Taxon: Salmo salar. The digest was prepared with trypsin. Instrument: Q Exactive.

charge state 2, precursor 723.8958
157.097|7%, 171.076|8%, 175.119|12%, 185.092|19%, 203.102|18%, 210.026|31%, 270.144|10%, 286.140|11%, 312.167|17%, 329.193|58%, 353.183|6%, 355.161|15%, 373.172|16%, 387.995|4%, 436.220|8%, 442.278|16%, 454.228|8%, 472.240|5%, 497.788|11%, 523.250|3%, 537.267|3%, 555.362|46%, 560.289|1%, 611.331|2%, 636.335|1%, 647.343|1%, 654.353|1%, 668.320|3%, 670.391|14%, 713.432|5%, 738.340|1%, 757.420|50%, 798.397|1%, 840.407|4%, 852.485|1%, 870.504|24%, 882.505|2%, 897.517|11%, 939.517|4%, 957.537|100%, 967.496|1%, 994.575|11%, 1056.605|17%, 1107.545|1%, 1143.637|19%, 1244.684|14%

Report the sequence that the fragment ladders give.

The precursor, m/z 723.8958 with charge state 2+, has neutral mass 1445.777 Da.

y series from the C-terminal end, starting value H2O + H+ (19.018):
y1 175.119: +156.101 = R
y3 329.193: +154.074 = a gap that could be G + P
y4 442.278: +113.085 = L/I
y5 555.362: +113.084 = L/I
y6 670.391: +115.029 = D
y7 757.420: +87.029 = S
y8 870.504: +113.084 = L/I
y9 957.537: +87.033 = S
y10 1056.605: +99.068 = V
y11 1143.637: +87.032 = S
y12 1244.684: +101.047 = T
Step from the final y ion to the whole peptide (MH+): 202.10 = possibly T + T

That gives <202.10>TSVSLSDLL<154.074>R; these steps do not settle the rest. I and L are not distinguished.

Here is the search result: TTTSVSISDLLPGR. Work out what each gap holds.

TT accounts for the 202.10 gap (calc. 202.095).
PG accounts for the 154.074 gap (calc. 154.074).
The whole peptide comes to 1445.773 Da, against 1445.777 measured.

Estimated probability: 99%
Peaks accounted for: y1 175.119, b2-H2O 185.092, b2 203.102, b3-H2O 286.140, y3-NH3 312.167, y3 329.193, b4-H2O 373.172, y4 442.278, b5-H2O 472.240, y5 555.362, y6 670.391, y7 757.420, y8 870.504, y9 957.537, y10 1056.605, y11 1143.637, y12 1244.684